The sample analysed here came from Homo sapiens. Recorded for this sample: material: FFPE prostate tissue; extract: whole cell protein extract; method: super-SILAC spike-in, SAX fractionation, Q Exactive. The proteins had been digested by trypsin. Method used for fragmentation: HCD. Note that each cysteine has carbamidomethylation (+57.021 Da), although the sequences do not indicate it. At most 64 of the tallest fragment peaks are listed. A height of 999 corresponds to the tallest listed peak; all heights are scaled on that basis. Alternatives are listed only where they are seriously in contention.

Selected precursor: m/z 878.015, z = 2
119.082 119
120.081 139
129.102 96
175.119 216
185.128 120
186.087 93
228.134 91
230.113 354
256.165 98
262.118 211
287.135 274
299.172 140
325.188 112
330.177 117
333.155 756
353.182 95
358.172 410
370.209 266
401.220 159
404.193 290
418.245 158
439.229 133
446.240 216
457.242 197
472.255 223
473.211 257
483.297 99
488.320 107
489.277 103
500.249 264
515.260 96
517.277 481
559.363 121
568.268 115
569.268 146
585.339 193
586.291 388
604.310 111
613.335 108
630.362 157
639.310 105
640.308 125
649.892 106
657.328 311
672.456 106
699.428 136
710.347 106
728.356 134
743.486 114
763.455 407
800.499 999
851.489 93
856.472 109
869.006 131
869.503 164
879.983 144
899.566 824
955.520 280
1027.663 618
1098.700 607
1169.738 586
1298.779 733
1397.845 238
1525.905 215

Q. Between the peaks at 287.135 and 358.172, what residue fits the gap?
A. The difference is 71.037, which corresponds to alanine (A), residue mass 71.037.

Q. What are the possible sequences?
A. TQGAVEAAKVGALASLIR (99%)

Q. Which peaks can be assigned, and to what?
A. 175.119 (y1+) | 185.128 (int. AL) | 186.087 (int. QG) | 228.134 (int. GAV) | 230.113 (b2+) | 256.165 (int. ALA) | 287.135 (b3+) | 330.177 (a4+) | 358.172 (b4+) | 439.229 (b5-H2O+) | 457.242 (b5+) | 488.320 (y4+) | 568.268 (b6-H2O+) | 639.310 (b7-H2O+) | 649.892 (y13++) | 699.428 (y14++) | 710.347 (b8-H2O+) | 728.356 (b8+) | 763.455 (y16++) | 800.499 (y8+) | 869.006 (parent-H2O++) | 869.503 (parent-NH3++) | 899.566 (y9+) | 955.520 (b10+) | 1027.663 (y10+) | 1098.700 (y11+) | 1169.738 (y12+) | 1298.779 (y13+) | 1397.845 (y14+) | 1525.905 (y16+)